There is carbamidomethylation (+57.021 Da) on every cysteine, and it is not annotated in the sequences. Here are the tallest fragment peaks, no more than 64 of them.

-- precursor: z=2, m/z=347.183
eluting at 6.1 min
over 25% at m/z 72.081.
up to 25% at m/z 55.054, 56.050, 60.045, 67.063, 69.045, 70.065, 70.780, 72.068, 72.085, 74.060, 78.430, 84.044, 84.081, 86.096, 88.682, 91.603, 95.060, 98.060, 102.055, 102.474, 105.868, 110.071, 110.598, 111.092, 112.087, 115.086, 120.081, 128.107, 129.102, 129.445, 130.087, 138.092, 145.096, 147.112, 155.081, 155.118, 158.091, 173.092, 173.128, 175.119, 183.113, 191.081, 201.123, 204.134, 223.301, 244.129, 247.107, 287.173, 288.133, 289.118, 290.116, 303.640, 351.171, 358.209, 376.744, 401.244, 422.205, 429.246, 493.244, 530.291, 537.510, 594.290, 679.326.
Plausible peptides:
1. VTAAM[Oxidation]GK 99%
Chemical formula: C28H52N8O10S
Intensity explained: 62%
Backbone bonds with an ion: 6 of 6
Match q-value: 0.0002
Source protein: Large ribosomal subunit protein eL27 (RPL27, P61353)
Protein positions: 53-59
Taxon: Homo sapiens
Neutral mass: 692.351 Da
Residues whose order the peaks leave open: none
Peak identities: 72.081 [Imm-V] | 173.128 [a2] | 429.246 [y5-CH4SO] | 74.060 [Imm-T] | 201.123 [b2] | 147.112 [y1] | 493.244 [y5] | 129.102 [y1-H2O] | 204.134 [y2] | 351.171 [y3] | 422.205 [y4] | 530.291 [y6-CH4SO] | 84.081 [Imm-K-NH3] | 130.087 [y1-NH3] | 183.113 [b2-H2O] | 358.209 [y4-CH4SO] | 173.092 [internal TA] | 594.290 [y6] | 145.096 [internal TA-CO] | 244.129 [internal TAA] | 287.173 [y3-CH4SO] | 290.116 [internal AAM[Oxidation]] | 155.081 [internal TA-H2O]

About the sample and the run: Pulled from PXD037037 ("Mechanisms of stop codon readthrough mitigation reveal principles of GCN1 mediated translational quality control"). Organisms in this study: Caenorhabditis elegans and Homo sapiens. The proteins were cleaved with trypsin. Tandem mass spectra were obtained on Q Exactive HF by means of HCD fragmentation.